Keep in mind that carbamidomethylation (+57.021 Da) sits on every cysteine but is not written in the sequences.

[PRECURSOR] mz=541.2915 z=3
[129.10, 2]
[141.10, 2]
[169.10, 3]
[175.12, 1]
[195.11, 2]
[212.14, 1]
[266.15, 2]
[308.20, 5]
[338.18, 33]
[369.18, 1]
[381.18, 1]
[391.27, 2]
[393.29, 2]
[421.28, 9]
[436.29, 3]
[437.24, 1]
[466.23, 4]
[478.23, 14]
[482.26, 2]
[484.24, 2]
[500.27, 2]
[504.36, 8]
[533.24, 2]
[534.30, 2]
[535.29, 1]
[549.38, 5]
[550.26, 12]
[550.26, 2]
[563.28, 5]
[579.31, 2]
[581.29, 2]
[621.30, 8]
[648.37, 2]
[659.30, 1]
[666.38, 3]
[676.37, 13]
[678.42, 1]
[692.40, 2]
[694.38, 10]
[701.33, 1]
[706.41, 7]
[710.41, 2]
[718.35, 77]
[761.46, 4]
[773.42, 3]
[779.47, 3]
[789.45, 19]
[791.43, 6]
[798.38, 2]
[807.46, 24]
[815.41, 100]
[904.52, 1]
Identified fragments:
y(1)	175.12
y(2)	338.18
y(4)	550.26
y(5)	621.30
y(6)	718.35
y(7)	815.41
b(4)	484.24
b(5)	581.29
b(6)	694.38
b(7)	807.46
b(8)	904.52
y(4)-17	533.24
y(6)-17	701.33
y(7)-17	798.38
b(3)-18	369.18
b(4)-18	466.23
b(5)-18	563.28
b(6)-18	676.37
b(7)-18	789.45
a(6)	666.38
a(7)	779.47
precursor-18^3	535.29
internal PA-28	141.10
internal PA	169.10
internal PP	195.11
internal PPA	266.15
internal PPL	308.20
internal PAPD	381.18
internal PPLL	421.28
internal KPPL	436.29
internal PPAPD	478.23
Peptide: EEKPPLLPPAPDYR
Conf.: secure, 99%
Also possible: -
Molecular formula: C75H116N18O22
Theoretical neutral mass: 1620.8512 Da
Matched intensity: 84%
Backbone bonds with an ion: 9 of 13
Observed mass: 1620.853 Da

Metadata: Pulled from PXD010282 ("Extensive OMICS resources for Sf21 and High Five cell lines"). The study covers Spodoptera frugiperda and Trichoplusia ni. The sample was digested using trypsin. Multiply charged fragments may be listed at their singly charged m/z, since the data were charge-deconvoluted.